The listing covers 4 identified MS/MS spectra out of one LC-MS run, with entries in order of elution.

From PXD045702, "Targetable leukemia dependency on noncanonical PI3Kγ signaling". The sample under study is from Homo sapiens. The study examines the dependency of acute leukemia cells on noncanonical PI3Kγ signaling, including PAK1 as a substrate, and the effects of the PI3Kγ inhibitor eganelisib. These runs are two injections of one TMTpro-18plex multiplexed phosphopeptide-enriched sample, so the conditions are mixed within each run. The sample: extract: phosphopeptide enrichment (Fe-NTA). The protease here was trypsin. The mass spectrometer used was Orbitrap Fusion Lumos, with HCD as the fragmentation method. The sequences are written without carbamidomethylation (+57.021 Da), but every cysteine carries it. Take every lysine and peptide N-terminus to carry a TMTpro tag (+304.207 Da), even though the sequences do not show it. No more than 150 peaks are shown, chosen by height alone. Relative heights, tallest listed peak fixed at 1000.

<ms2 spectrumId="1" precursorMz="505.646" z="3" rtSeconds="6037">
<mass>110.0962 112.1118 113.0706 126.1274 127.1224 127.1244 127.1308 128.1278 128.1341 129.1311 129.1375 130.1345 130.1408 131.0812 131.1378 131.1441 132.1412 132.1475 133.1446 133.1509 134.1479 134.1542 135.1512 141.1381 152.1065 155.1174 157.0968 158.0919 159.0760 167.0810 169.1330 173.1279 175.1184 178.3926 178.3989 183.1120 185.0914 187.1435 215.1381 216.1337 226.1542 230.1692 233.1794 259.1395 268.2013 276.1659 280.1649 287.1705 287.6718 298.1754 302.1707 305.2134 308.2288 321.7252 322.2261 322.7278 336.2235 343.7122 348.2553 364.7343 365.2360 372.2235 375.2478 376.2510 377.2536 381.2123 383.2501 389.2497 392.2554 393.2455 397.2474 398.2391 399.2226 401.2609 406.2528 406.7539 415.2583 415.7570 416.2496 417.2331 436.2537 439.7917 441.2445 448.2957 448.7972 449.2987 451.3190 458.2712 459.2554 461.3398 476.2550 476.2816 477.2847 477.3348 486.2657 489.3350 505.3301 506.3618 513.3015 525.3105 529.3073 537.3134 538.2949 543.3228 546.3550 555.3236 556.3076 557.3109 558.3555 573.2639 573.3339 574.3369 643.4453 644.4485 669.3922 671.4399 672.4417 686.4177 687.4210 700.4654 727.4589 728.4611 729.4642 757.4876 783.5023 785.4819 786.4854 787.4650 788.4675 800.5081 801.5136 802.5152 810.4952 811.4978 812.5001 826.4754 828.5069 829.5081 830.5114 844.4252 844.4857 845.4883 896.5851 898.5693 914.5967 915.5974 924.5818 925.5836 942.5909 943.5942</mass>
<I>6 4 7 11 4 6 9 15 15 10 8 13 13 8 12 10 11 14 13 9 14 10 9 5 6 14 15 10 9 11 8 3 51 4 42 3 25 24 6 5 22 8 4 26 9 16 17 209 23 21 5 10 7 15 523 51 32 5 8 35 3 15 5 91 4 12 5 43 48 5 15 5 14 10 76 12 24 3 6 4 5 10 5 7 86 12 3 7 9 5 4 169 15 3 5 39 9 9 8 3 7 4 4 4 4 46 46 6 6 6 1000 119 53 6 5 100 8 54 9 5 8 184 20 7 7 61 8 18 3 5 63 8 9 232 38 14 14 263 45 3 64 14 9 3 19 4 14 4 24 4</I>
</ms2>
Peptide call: ALS(-18.01)LGTIPSLTR
Conf.: 0.90
Mods: dehydration on S3 | Monoisotopic mass: 1513.9153 Da | Share of listed intensity explained: 73% | Organism: Homo sapiens
Peak annotations: 573.3339 (y5+), 829.5081 (b6+), 811.4978 (b6-H2O+), 287.1705 (y5++), 728.4611 (b5+), 476.2816 (y4+), 574.3369 (y5+ 13C), 671.4399 (b4+), 376.2510 (b1+), 844.4857 (y8+), 801.5136 (a6+), 686.4177 (y6+), 643.4453 (a4+), 175.1184 (y1+), 556.3076 (y5-NH3+), 555.3236 (y5-H2O+), 830.5114 (b6+ 13C), 389.2497 (y3+), 489.3350 (b2+), 812.5001 (b6-H2O+ 13C), 259.1395 (y2-NH3+), 185.0914 (internal-PS), 187.1435 (internal-TI-CO), 942.5909 (b7+), 287.6718 (y5++ 13C), 298.1754 (internal-IPS), 729.4642 (b5+ 13C), 914.5967 (a7+), 787.4650 (y7+), 280.1649 (internal-IPS-H2O), 276.1659 (y2+), 477.2847 (y4+ 13C), 372.2235 (y3-NH3+), 128.1341 (reporter), 128.1278 (reporter), 157.0968 (internal-PS-CO), 155.1174 (internal-LS(-18.01)-CO), 399.2226 (internal-TIPS), 826.4754 (y8-H2O+), 134.1479 (reporter), 845.4883 (y8+ 13C), 924.5818 (b7-H2O+), 132.1475 (reporter), 130.1345 (reporter), 133.1446 (reporter), 130.1408 (reporter), 131.1378 (reporter), 132.1412 (reporter), 126.1274 (reporter), 167.0810 (internal-PS-H2O), 131.1441 (reporter), 134.1542 (reporter), 158.0919 (y1-NH3+), 305.2134 (whole tag), 129.1311 (reporter), 135.1512 (reporter), 127.1308 (reporter), 133.1509 (reporter), 687.4210 (y6+ 13C), 159.0760 (internal-GT), 459.2554 (y4-NH3+), 131.0812 (internal-GT-CO), 348.2553 (a1+), 129.1375 (reporter), 672.4417 (b4+ 13C), 802.5152 (a6+ 13C), 458.2712 (y4-H2O+), 127.1244 (reporter), 557.3109 (y5-NH3+ 13C), 644.4485 (a4+ 13C), 558.3555 (b3+), 215.1381 (internal-TI), 461.3398 (a2+), 700.4654 (a5+), 343.7122 (y6++), 302.1707 (internal-SLT), 669.3922 (y6-NH3+), 943.5942 (b7+ 13C), 127.1224 (reporter), 925.5836 (b7-H2O+ 13C), 915.5974 (a7+ 13C), 377.2536 (b1+ 13C), 183.1120 (internal-LS(-18.01)), 788.4675 (y7+ 13C)

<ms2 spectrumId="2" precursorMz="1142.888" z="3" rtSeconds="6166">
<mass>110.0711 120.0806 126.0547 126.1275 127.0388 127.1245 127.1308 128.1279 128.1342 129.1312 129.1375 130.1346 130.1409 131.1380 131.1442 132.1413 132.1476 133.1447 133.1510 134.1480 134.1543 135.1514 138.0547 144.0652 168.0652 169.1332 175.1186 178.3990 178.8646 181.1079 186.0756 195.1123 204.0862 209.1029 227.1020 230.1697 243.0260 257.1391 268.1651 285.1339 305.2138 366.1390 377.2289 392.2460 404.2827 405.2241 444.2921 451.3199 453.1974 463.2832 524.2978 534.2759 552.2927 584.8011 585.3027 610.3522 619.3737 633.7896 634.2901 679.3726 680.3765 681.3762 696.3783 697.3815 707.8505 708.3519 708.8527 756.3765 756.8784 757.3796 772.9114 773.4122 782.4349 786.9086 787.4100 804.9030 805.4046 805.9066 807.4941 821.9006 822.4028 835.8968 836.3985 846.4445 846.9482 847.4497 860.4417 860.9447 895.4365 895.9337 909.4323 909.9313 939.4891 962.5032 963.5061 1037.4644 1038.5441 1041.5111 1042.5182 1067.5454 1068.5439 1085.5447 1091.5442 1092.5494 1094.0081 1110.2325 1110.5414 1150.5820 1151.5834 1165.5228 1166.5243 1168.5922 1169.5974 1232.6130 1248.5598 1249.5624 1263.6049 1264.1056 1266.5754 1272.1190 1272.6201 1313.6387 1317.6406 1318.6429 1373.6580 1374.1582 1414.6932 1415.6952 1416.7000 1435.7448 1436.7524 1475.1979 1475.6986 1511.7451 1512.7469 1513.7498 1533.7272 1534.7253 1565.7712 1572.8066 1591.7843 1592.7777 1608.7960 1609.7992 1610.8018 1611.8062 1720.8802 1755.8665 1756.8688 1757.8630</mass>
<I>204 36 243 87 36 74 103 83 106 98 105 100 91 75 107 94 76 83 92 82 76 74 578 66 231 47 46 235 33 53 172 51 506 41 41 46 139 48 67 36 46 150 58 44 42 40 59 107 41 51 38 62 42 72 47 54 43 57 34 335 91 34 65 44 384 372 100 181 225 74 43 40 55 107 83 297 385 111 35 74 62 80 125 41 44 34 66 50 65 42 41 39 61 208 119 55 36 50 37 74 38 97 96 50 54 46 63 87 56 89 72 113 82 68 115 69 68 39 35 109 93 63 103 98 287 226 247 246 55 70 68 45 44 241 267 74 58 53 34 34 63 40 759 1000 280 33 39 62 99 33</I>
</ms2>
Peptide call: SAFS(+79.97)PYQTPVAHFPPPPEEPTATAAFGAR selected as M+1
Conf.: 0.99
Mods: phosphorylation on S4 | Monoisotopic mass: 3424.6454 Da | Share of listed intensity explained: 65% | Organism: Homo sapiens
Peak annotations: 1609.7992 (y16+ 13C), 1608.7960 (y16+), 805.4046 (y16++ 13C), 707.8505 (y14++), 708.3519 (y14++ 13C), 679.3726 (b4-H3PO4+), 804.9030 (y16++), 1610.8018 (y16+ 13C2), 1512.7469 (y15+ 13C), 1414.6932 (y14+), 1415.6952 (y14+ 13C), 1511.7451 (y15+), 756.8784 (y15++ 13C), 962.5032 (y10+), 110.0711 (imm(H)), 756.3765 (y15++), 836.3985 (b12++ 13C), 963.5061 (y10+ 13C), 1248.5598 (b8-H2O+), 1168.5922 (b8-H3PO4+), 805.9066 (y16++ 13C2), 786.9086 (b12-H3PO4++), 131.1442 (reporter), 128.1342 (reporter), 129.1375 (reporter), 1317.6406 (y13+), 127.1308 (reporter), 130.1346 (reporter), 708.8527 (y14++ 13C2), 1756.8688 (y17+ 13C), 1318.6429 (y13+ 13C), 129.1312 (reporter), 1091.5442 (y11+), 132.1413 (reporter), 133.1510 (reporter), 680.3765 (b4-H3PO4+ 13C), 130.1409 (reporter), 1165.5228 (b7+), 126.1275 (reporter), 133.1447 (reporter), 787.4100 (b12-H3PO4++ 13C), 128.1279 (reporter), 1169.5974 (b8-H3PO4+ 13C), 134.1480 (reporter), 835.8968 (b12++), 132.1476 (reporter), 134.1543 (reporter), 131.1380 (reporter), 1067.5454 (b7-H3PO4+), 757.3796 (y15++ 13C2), 127.1245 (reporter), 1513.7498 (y15+ 13C2), 135.1514 (reporter), 1166.5243 (b7+ 13C), 1435.7448 (b11-H3PO4+), 1249.5624 (b8-H2O+ 13C), 1436.7524 (b11-H3PO4+ 13C), 268.1651 (internal-PVA), 860.4417 (b13-H3PO4++), 1591.7843 (y16-NH3+), 1755.8665 (y17+), 939.4891 (b6-H3PO4+), 1533.7272 (b11+), 1416.7000 (y14+ 13C2), 1037.4644 (b6+), 610.3522 (b3+), 1534.7253 (b11+ 13C), 463.2832 (b2+), 860.9447 (b13-H3PO4++ 13C), 1092.5494 (y11+ 13C), 305.2138 (whole tag), 175.1186 (y1+), 392.2460 (b1+), 552.2927 (internal-PVAHF), 909.4323 (b13++), 453.1974 (internal-PPEE), 1592.7777 (y16-NH3+ 13C), 405.2241 (internal-PVAH), 909.9313 (b13++ 13C), 1068.5439 (b7-H3PO4+ 13C), 120.0806 (imm(F)), 1266.5754 (b8+), 1572.8066 (b12-H3PO4+), 681.3762 (b4-H3PO4+ 13C2), 1611.8062 (y16+ 13C3), 1757.8630 (y17+ 13C2)

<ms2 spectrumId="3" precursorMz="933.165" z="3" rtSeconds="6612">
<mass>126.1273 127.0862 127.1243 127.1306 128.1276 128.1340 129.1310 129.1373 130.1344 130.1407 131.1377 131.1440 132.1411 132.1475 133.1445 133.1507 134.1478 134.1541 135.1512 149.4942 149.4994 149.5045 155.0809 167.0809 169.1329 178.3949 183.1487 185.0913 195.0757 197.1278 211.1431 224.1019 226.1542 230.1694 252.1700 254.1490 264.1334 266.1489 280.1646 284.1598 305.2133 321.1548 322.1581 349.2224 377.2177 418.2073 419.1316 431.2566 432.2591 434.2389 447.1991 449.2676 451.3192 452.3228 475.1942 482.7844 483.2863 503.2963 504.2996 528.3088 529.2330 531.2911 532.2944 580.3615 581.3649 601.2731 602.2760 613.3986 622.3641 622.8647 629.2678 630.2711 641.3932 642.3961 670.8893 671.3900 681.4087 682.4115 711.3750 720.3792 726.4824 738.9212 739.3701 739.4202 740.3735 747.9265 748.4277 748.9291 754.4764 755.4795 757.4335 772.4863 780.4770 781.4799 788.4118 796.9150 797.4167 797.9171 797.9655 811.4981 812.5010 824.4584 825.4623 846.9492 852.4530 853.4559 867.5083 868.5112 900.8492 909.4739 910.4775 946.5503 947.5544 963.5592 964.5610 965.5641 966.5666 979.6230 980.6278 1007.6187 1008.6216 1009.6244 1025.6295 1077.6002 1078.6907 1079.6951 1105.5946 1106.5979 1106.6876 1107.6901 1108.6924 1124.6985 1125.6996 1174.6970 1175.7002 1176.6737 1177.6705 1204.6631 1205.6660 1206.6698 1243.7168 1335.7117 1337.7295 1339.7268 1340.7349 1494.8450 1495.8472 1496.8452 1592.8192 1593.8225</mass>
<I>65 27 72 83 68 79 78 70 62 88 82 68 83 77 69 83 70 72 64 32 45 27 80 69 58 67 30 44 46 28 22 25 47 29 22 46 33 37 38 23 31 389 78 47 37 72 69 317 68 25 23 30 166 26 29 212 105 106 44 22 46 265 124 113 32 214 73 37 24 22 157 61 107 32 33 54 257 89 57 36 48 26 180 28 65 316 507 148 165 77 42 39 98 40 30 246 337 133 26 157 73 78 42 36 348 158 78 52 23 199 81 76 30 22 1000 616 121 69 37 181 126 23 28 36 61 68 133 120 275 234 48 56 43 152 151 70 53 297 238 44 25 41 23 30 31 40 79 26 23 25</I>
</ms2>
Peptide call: GS(+79.97)PLLGPVVPGPS(+79.97)PIPSVTEK selected as M+1
Conf.: 0.99
Mods: phosphorylation on S2 and phosphorylation on S13 | Monoisotopic mass: 2795.4772 Da | Share of listed intensity explained: 81% | Organism: Homo sapiens
Peak annotations: 964.5610 (y6+), 965.5641 (y6+ 13C), 748.4277 (y12-H3PO4++ 13C), 852.4530 (b5+), 797.4167 (y12++ 13C), 431.2566 (b2-H3PO4+), 747.9265 (y12-H3PO4++), 1204.6631 (b9+), 1106.6876 (b9-H3PO4+), 681.4087 (y3+), 796.9150 (y12++), 1205.6660 (b9+ 13C), 1107.6901 (b9-H3PO4+ 13C), 482.7844 (y6++), 909.4739 (b6+), 1007.6187 (b8-H3PO4+), 739.3701 (b4+), 451.3192 (y1+), 754.4764 (b5-H3PO4+), 853.4559 (b5+ 13C), 811.4981 (b6-H3PO4+), 629.2678 (internal-PGPS(+79.97)PI), 1174.6970 (y8+), 1175.7002 (y8+ 13C), 748.9291 (y12-H3PO4++ 13C2), 797.9171 (y12++ 13C2), 1105.5946 (b8+), 1008.6216 (b8-H3PO4+ 13C), 966.5666 (y6+ 13C2), 1106.5979 (b8+ 13C), 580.3615 (y2+), 641.3932 (b4-H3PO4+), 483.2863 (y6++ 13C), 780.4770 (y4+), 682.4115 (y3+ 13C), 130.1407 (reporter), 133.1507 (reporter), 127.1306 (reporter), 132.1411 (reporter), 131.1377 (reporter), 910.4775 (b6+ 13C), 155.0809 (internal-GP), 1495.8472 (y12-H3PO4+ 13C), 128.1340 (reporter), 824.4584 (a5+), 129.1310 (reporter), 867.5083 (y5+), 755.4795 (b5-H3PO4+ 13C), 132.1475 (reporter), 946.5503 (y6-H2O+), 812.5010 (b6-H3PO4+ 13C), 127.1243 (reporter), 134.1541 (reporter), 134.1478 (reporter), 1176.6737 (a9+), 129.1373 (reporter), 419.1316 (internal-PGPS(+79.97)), 133.1445 (reporter), 167.0809 (internal-PS-H2O), 131.1440 (reporter), 128.1276 (reporter), 432.2591 (b2-H3PO4+ 13C), 740.3735 (b4+ 13C), 126.1273 (reporter), 135.1512 (reporter), 130.1344 (reporter), 630.2711 (internal-PGPS(+79.97)PI 13C), 169.1329 (internal-PV-CO), 711.3750 (a4+), 671.3900 (y10-H3PO4++ 13C), 1177.6705 (a9+ 13C), 868.5112 (y5+ 13C), 1108.6924 (b9-H3PO4+ 13C2), 254.1490 (internal-GPV), 529.2330 (b2+), 185.0913 (internal-PS), 1206.6698 (b9+ 13C2), 825.4623 (a5+ 13C), 1494.8450 (y12-H3PO4+), 781.4799 (y4+ 13C), 266.1489 (internal-PSV-H2O), 1077.6002 (y18-NH3++), 670.8893 (y10-H3PO4++), 581.3649 (y2+ 13C), 642.3961 (b4-H3PO4+ 13C), 305.2133 (whole tag), 1340.7349 (b11-H2O+), 183.1487 (internal-PL-CO), 947.5544 (y6-H2O+ 13C), 475.1942 (internal-PS(+79.97)PI), 197.1278 (internal-PV), 127.0862 (internal-GP-CO), 452.3228 (y1+ 13C), 1496.8452 (y12-H3PO4+ 13C2), 1243.7168 (y9-H3PO4+), 1593.8225 (y12+ 13C), 622.3641 (y9-H3PO4++), 1009.6244 (b8-H3PO4+ 13C2), 1592.8192 (y12+), 284.1598 (internal-PSV), 211.1431 (internal-PL), 528.3088 (b3-H3PO4+), 622.8647 (y9-H3PO4++ 13C)

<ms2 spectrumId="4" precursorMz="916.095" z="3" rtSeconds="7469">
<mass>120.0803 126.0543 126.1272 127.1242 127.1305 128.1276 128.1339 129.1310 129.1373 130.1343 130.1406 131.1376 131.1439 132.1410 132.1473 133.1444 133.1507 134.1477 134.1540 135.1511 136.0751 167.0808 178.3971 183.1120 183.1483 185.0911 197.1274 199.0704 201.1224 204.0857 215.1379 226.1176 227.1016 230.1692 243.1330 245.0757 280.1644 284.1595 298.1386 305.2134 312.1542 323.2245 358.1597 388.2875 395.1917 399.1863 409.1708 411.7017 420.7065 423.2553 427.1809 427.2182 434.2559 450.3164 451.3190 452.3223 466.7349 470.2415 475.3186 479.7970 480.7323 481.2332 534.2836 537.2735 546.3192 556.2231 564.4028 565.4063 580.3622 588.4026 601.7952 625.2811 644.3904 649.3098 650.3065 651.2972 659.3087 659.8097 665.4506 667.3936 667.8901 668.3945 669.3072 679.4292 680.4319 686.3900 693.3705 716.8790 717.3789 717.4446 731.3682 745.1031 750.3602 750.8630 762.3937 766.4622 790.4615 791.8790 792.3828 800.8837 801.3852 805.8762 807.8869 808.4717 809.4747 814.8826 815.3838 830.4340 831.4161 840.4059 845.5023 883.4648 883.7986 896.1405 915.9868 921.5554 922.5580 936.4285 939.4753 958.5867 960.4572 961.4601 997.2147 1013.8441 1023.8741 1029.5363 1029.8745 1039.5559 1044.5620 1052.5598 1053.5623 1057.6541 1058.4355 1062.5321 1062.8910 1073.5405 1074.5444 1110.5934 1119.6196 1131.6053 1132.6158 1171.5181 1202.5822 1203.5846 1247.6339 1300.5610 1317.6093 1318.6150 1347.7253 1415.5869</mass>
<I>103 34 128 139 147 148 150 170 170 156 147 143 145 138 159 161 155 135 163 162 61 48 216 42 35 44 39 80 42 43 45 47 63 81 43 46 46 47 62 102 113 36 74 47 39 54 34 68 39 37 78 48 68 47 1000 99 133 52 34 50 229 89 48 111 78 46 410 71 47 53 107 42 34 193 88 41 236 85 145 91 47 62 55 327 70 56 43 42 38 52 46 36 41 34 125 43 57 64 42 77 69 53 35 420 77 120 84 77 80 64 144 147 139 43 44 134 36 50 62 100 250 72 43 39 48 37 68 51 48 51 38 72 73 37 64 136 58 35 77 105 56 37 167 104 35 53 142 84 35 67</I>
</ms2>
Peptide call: NDDIS(+79.97)ELEDLS(+79.97)ELEDLK selected as M+1
Conf.: 0.99
Mods: phosphorylation on S5 and phosphorylation on S11 | Monoisotopic mass: 2744.2579 Da | Share of listed intensity explained: 54% | Organism: Homo sapiens
Peak annotations: 451.3190 (y1+), 808.4717 (y4+), 564.4028 (y2+), 679.4292 (y3+), 960.4572 (b6-H3PO4+), 649.3098 (b3+), 129.1373 (reporter), 129.1310 (reporter), 1202.5822 (b8-H3PO4+), 134.1540 (reporter), 135.1511 (reporter), 133.1444 (reporter), 132.1473 (reporter), 130.1343 (reporter), 133.1507 (reporter), 128.1339 (reporter), 128.1276 (reporter), 130.1406 (reporter), 127.1305 (reporter), 131.1439 (reporter), 131.1376 (reporter), 1317.6093 (b9-H3PO4+), 127.1242 (reporter), 132.1410 (reporter), 1073.5405 (b7-H3PO4+), 134.1477 (reporter), 921.5554 (y5+), 126.1272 (reporter), 762.3937 (b4+), 1203.5846 (b8-H3PO4+ 13C), 305.2134 (whole tag), 452.3223 (y1+ 13C), 1318.6150 (b9-H3PO4+ 13C), 831.4161 (b5-H3PO4+), 809.4747 (y4+ 13C), 1119.6196 (y7-H3PO4+), 358.1597 (internal-LED), 1058.4355 (b6+), 961.4601 (b6-H3PO4+ 13C), 565.4063 (y2+ 13C), 680.4319 (y3+ 13C), 1415.5869 (b9+), 1074.5444 (b7-H3PO4+ 13C), 790.4615 (y4-H2O+), 1300.5610 (b8+), 534.2836 (b2+), 245.0757 (internal-ED), 215.1379 (internal-EL-CO), 243.1330 (internal-EL), 1171.5181 (b7+), 922.5580 (y5+ 13C), 1347.7253 (y9-H3PO4+)